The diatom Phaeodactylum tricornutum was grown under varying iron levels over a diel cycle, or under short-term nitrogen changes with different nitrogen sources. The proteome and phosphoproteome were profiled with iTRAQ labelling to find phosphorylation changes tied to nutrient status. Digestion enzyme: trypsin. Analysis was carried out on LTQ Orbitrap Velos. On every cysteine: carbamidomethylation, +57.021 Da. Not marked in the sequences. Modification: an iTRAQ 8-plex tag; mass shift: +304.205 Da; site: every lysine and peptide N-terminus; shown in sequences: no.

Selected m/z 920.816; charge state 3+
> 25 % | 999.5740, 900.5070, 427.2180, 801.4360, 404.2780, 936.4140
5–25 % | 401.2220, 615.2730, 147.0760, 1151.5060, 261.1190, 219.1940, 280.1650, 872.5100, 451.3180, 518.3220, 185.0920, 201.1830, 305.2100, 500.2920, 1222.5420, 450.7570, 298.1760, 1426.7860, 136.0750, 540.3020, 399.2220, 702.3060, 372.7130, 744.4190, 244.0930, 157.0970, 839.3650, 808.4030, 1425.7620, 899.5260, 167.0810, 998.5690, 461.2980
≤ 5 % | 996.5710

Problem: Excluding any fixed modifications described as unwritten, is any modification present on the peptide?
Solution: No.

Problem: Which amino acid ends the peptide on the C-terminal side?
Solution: Glutamine, Q.

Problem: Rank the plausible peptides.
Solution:
1. VGGPEGVVPSLELATNPHSPEQNQ [90%]

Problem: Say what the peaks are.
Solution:
ion	m/z
y1+	147.0760
int(GV)	157.0970
int(PS-H2O)	167.0810
int(PS)	185.0920
y2-NH3+	244.0930
y2+	261.1190
int(PSL-H2O)	280.1650
int(PSL)	298.1760
cleaved tag	305.2100
b1+	404.2780
int(PSLE)	427.2180
b2+	461.2980
b3+	518.3220
int(PSLEL)	540.3020
y5+	615.2730
y6+	702.3060
b5+	744.4190
b6+	801.4360
y7+	839.3650
a7+	872.5100
b7+	900.5070
y8+	936.4140
b8+	999.5740
y10+	1151.5060
y11+	1222.5420

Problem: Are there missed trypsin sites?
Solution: No site was missed.

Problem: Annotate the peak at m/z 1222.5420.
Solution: m/z 1222.5420: y11+, the last 11 residues (ATNPHSPEQNQ), charge 1+.